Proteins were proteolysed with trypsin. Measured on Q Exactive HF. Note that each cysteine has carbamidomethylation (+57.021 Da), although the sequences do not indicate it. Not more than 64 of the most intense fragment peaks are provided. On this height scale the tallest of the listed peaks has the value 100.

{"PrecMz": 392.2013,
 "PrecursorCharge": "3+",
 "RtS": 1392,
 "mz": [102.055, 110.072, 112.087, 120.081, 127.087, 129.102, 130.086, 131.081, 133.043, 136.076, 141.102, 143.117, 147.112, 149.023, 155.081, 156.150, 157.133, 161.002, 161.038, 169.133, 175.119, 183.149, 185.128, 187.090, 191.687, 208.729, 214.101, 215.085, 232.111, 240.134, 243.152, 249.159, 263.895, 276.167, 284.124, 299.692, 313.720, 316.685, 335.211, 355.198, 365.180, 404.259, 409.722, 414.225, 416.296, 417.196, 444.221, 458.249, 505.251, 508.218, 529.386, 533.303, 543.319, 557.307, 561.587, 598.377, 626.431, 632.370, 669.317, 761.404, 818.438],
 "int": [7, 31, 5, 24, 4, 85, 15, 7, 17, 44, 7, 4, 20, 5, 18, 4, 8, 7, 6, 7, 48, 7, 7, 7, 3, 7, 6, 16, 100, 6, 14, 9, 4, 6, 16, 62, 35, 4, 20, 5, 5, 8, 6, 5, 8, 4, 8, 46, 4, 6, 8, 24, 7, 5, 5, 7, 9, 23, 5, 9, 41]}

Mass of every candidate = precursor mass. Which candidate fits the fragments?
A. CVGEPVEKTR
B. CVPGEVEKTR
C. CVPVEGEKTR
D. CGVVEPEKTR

B, CVPGEVEKTR. The counts of b and y ions that match are 7 for A, 10 for B, 7 for C and 4 for D.

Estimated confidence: 99%
Ions assigned: 232.111 (a2) | 175.119 (y1) | 458.249 (y8++) | 818.438 (y7) | 533.303 (y4) | 632.370 (y5) | 133.043 (a1) | 284.124 (internal-PGE) | 761.404 (y6) | 404.259 (y3) | 102.055 (immonium E) | 409.722 (y7++) | 276.167 (y2) | 112.087 (immonium R-NH3) | 316.685 (y5++)